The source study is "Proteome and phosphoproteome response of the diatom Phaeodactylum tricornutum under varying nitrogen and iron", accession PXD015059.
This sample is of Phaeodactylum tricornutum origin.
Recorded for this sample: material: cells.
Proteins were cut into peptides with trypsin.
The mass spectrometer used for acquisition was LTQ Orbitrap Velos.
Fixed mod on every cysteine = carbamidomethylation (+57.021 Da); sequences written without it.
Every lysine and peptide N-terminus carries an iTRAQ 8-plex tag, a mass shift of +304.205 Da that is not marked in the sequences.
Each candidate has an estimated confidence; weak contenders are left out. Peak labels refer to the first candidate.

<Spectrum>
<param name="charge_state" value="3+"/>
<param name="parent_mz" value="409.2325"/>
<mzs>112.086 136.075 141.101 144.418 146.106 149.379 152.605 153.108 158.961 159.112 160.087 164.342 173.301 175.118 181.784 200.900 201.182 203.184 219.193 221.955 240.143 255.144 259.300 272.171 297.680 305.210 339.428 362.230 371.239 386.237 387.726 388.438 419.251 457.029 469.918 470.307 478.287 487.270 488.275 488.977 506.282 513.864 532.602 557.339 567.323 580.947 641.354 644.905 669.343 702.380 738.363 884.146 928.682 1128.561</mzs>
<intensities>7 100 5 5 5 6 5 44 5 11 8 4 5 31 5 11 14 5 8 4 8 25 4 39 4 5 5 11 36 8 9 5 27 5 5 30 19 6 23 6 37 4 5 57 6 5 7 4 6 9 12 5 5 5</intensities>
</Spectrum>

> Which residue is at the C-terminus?
Residue: arginine (R).

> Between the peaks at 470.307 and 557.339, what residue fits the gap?
The two peaks differ by 87.032; this matches serine (S), residue mass 87.032.

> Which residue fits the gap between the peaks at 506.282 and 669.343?
Gap 163.061: tyrosine (Y), residue mass 163.063.

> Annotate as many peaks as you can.
175.118 → y1 +R
272.171 → y2 +P
371.239 → y3 +V
470.307 → y4 +V
557.339 → y5 +S
362.230 → b1 +G
419.251 → b2 +G
506.282 → b3 +S
669.343 → b4 +Y
255.144 → y2-17
702.380 → y6-18
488.275 → b3-18
738.363 → b5-18
478.287 → a3
641.354 → a4
112.086 → R-17 immonium
136.075 → Y immonium
305.210 → whole tag

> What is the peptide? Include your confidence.
GGSYSVVPR
Estimated confidence: almost certain, 99%

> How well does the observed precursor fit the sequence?
The calculated value is m/z 409.2329, and the resulting error is -1.0 ppm.